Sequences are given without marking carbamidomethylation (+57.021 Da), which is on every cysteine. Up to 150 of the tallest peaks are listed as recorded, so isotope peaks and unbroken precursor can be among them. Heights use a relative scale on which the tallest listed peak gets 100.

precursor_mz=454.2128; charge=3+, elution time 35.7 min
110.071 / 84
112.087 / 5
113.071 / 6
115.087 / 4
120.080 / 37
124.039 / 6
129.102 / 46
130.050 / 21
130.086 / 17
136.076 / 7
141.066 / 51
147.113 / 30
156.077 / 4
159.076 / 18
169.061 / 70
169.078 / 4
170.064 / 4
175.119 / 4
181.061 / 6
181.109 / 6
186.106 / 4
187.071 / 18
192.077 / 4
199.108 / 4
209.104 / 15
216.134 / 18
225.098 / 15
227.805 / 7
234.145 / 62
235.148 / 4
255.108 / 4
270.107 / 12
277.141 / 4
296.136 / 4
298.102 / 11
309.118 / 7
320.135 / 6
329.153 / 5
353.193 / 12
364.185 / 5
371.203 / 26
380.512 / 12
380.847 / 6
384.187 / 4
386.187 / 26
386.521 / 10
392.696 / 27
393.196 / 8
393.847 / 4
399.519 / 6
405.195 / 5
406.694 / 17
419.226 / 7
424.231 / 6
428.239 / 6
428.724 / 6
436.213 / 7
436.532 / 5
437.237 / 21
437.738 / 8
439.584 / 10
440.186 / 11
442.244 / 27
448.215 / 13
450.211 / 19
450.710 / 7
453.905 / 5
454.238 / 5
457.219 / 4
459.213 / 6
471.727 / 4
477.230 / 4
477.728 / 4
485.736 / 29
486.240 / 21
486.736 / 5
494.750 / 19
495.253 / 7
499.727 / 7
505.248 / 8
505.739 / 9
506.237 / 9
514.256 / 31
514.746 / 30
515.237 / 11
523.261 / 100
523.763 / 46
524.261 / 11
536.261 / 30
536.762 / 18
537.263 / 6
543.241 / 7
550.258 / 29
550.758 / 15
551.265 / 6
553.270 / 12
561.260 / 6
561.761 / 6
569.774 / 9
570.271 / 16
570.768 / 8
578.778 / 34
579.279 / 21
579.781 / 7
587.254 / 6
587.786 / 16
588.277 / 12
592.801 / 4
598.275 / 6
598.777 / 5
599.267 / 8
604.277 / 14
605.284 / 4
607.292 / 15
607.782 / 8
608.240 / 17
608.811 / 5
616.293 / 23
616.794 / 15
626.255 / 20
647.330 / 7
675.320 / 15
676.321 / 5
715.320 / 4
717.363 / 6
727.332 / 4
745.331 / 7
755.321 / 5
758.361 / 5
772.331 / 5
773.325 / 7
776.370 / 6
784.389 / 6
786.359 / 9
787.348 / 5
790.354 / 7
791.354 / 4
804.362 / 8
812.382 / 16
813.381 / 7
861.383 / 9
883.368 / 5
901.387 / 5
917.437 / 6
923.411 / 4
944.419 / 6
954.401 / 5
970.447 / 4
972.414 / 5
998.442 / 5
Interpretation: EGEGDRFQAHSK
How sure: 0.99
Modifications: none; Chemical formula: C56H85N19O21; Precursor mass error: -0.1 ppm; Intensity explained: 53%; Cleavages seen: 10 of 11; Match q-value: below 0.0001; Protein match: Protein mono-ADP-ribosyltransferase PARP3 (Parp3, Q3ULW8); Taxon: Mus musculus; Order not fixed by the main ion series: F7-Q8
Interpreted peaks:
523.261	y9^2+
110.071	H immonium
169.061	b2-18
234.145	y2
523.763	y9^2+ isotope
129.102	y1-18
120.080	F immonium
578.778	y10-18^2+
514.256	y9-18^2+
147.113	y1
514.746	y9-17^2+
442.244	y4
371.203	y3
616.293	y11^2+
579.279	y10-18^2+ isotope
437.237	y7^2+
626.255	b6-18
494.750	y8^2+
187.071	b2
159.076	a2
216.134	y2-18
130.086	y1-17
587.786	y10^2+
225.098	int(HS)
616.794	y11^2+ isotope
607.292	y11-18^2+
209.104	int(AH)
353.193	y3-18
553.270	y5-17
298.102	b3-18
524.261	y9^2+ 2nd isotope
607.782	y11-17^2+
437.738	y7^2+ isotope
773.325	b7-18
579.781	y10-18^2+ 2nd isotope
495.253	y8^2+ isotope
424.231	y4-18
428.724	y7-17^2+
717.363	y6
181.109	int(AH-28)
972.414	b9-18
112.087	R-17 immonium
329.153	int(GDR)
186.106	y3^2+
235.148	y2 isotope
170.064	b2-18 isotope
296.136	int(AHS)
277.141	y5-17^2+

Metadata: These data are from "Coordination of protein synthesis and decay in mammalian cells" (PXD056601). Sample from Mus musculus. Proteins were digested with trypsin. Acquisition: HCD on Orbitrap Exploris 480.